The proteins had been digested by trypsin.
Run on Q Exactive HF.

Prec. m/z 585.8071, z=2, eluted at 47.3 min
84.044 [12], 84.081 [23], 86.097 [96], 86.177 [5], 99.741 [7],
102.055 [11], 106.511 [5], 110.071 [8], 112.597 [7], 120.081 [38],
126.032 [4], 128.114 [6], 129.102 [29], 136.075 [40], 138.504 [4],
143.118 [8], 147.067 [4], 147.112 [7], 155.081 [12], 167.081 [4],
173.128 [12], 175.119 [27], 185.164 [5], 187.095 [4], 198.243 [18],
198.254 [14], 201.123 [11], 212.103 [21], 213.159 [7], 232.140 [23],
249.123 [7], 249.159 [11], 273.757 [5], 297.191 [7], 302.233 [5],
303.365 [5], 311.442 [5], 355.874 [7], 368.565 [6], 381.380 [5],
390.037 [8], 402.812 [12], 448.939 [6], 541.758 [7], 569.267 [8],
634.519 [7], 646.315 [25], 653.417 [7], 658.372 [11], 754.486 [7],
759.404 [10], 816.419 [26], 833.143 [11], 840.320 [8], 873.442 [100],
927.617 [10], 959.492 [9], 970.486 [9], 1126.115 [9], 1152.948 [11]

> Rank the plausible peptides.
ISPGGLADLDGR (prob. 99%)

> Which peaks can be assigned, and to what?
imm L/I: 86.097
int PG: 155.081
a2: 173.128
y1: 175.119
b2: 201.123
int PGG: 212.103
y2: 232.140
y6: 646.315
y7: 759.404
y8: 816.419
y9: 873.442
y10: 970.486

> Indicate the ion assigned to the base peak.
mz=873.442; ion=y9; description=the last 9 residues (GGLADLDGR), charge 1+

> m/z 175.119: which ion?
mz=175.119; ion=y1; description=the last residue (R), charge 1+